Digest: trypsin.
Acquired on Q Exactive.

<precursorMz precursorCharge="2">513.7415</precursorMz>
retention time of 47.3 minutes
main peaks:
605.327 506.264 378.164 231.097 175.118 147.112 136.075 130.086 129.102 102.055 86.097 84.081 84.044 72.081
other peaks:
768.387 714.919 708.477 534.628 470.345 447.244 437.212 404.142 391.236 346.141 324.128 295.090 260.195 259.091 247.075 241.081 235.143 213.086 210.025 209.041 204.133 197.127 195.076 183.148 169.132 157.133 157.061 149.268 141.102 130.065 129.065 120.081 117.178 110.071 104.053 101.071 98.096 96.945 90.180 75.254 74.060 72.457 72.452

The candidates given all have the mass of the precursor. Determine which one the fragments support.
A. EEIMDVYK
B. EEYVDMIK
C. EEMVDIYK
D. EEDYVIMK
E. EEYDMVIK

Pick B, EEYVDMIK. Tally of matched b and y ions: 3 for A, 7 for B, 3 for C, 4 for D and 5 for E.

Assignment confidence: 0.99
Ion assignments: 72.081 (imm. V); 84.044 (imm. E-H2O); 84.081 (imm. K-NH3); 86.097 (imm. L/I); 102.055 (a1); 104.053 (imm. M); 129.102 (y1-H2O); 130.086 (y1-NH3); 136.075 (imm. Y); 147.112 (y1); 231.097 (a2); 241.081 (b2-H2O); 247.075 (internal DM); 259.091 (b2); 260.195 (y2); 346.141 (internal VDM); 378.164 (internal YVD); 391.236 (y3); 404.142 (b3-H2O); 506.264 (y4); 605.327 (y5); 768.387 (y6)